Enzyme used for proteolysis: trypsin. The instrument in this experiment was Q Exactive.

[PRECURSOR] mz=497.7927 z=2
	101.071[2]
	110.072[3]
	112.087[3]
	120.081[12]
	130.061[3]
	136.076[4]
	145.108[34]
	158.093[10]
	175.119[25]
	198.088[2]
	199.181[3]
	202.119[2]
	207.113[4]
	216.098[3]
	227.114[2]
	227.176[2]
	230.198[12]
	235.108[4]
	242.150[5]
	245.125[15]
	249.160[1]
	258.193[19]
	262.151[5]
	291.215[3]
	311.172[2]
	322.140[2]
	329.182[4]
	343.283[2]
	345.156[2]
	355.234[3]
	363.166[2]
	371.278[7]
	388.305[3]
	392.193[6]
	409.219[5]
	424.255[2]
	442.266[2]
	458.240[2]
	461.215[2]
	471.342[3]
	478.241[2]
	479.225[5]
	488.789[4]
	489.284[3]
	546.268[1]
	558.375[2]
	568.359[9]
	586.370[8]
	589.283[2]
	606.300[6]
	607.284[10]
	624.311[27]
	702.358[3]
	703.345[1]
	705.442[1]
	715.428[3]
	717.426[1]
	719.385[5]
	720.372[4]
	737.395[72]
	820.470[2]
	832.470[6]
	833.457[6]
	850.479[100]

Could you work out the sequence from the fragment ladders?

The precursor is at m/z 497.7927, its charge is 2+, and its neutral mass is 993.571 Da.

y series, C-terminal end first, starting from the mass of water plus a proton (19.018):
y1 175.119: +156.101 = R
y2 262.151: +87.032 = S
y3 409.219: +147.068 = F
y5 624.311: +215.092 = a gap consistent with N + T, or Q + S
y6 737.395: +113.084 = L/I
End of the y ladder to MH+: 257.18 = L/I with the terminal +144.10

The b series is read from the N-terminus and starts from a proton (1.007):
b1 258.193: +257.186 = L/I with the terminal +144.10
b2 371.278: +113.085 = L/I
b4 586.370: +215.092 = a gap consistent with N + T, or Q + S
b6 820.470: +234.100 = a gap consistent with A + Y, or F + S, or H + P
MH+ less water exceeds the last b ion by 156.10, corresponding to R

The steps fix [iTRAQ4plex]-LL(215.092 Da)FSR, where a mass stands for residues that they leave open. Read L as L or I.

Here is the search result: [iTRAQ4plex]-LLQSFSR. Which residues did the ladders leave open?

215.092 Da is QS, whose residues add up to 215.091.
Peptide mass: 993.573 Da (calculated).

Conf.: confident
Labelled peaks:
101.07	imm. Q
112.09	imm. R-NH3
120.08	imm. F
145.11	intact tag
158.09	y1-NH3
175.12	y1
198.09	internal QS-H2O
207.11	internal SF-CO
216.10	internal QS
230.20	a1
235.11	internal SF
242.15	internal LQ
245.13	y2-NH3
258.19	b1
262.15	y2
311.17	internal LQS-H2O
322.14	internal SFS
329.18	internal LQS
343.28	a2
345.16	internal QSF-H2O
363.17	internal QSF
371.28	b2
392.19	y3-NH3
409.22	y3
471.34	a3
478.24	y4-H2O
479.23	y4-NH3
488.79	parent-H2O(2+)
489.28	parent-NH3(2+)
558.38	a4
568.36	b4-H2O
586.37	b4
606.30	y5-H2O
607.28	y5-NH3
624.31	y5
715.43	b5-H2O
719.39	y6-H2O
720.37	y6-NH3
737.40	y6
820.47	b6